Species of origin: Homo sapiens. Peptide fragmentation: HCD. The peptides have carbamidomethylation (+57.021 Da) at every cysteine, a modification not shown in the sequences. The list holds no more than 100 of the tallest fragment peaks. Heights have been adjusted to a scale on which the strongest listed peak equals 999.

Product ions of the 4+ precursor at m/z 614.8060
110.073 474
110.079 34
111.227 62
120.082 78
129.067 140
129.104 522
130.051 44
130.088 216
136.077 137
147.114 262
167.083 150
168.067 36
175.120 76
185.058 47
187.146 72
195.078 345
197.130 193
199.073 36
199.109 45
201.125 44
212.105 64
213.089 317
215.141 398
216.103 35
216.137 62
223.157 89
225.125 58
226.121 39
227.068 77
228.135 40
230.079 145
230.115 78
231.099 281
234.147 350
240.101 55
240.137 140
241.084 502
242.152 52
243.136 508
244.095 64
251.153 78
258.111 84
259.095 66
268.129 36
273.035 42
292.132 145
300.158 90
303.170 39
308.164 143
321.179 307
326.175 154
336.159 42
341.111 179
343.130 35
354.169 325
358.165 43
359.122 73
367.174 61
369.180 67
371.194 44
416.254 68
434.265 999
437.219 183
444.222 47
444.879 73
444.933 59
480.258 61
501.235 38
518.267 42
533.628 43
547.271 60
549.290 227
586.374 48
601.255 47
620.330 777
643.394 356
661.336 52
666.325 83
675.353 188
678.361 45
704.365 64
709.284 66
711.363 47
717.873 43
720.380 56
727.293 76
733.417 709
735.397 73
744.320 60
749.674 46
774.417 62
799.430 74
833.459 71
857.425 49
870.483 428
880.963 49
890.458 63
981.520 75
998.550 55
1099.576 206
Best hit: EELEDNEKEQITQHIADLSSK
Chance of being right: 0.99
Chemical formula: C102H166N28O42; Precursor mass error: +9.5 ppm; Bond coverage: 13 of 20; Observed mass: 2455.195 Da
Ion assignments:
- 147.114: y1+
- 234.147: y2+
- 321.179: y3+
- 434.265: y4+
- 549.290: y5+
- 620.330: y6+
- 733.417: y7+
- 870.483: y8+
- 998.550: y9+
- 1099.576: y10+
- 735.397: y13++
- 799.430: y14++
- 259.095: b2+
- 129.104: y1-H2O+
- 130.088: y1-NH3+
- 216.137: y2-H2O+
- 303.170: y3-H2O+
- 416.254: y4-H2O+
- 981.520: y9-NH3+
- 241.084: b2-H2O+
- 354.169: b3-H2O+
- 231.099: a2+
- 187.146: internal IT-CO
- 197.130: internal IT-H2O
- 201.125: internal LS
- 212.105: internal TQ-H2O
- 215.141: internal IT
- 223.157: internal HI-CO
- 225.125: internal EL-H2O
- 230.079: internal DN
- 230.115: internal TQ
- 240.101: internal EQ-H2O
- 242.152: internal QI
- 243.136: internal EL
- 244.095: internal NE
- 251.153: internal HI
- 258.111: internal EQ
- 300.158: internal IAD
- 341.111: internal EDN-H2O
- 358.165: internal LED
- 359.122: internal EDN
- 367.174: internal TQH
- 371.194: internal EQI
- 437.219: internal HIAD
- 480.258: internal ITQH
- 501.235: internal NEKE
- 110.073: Imm-H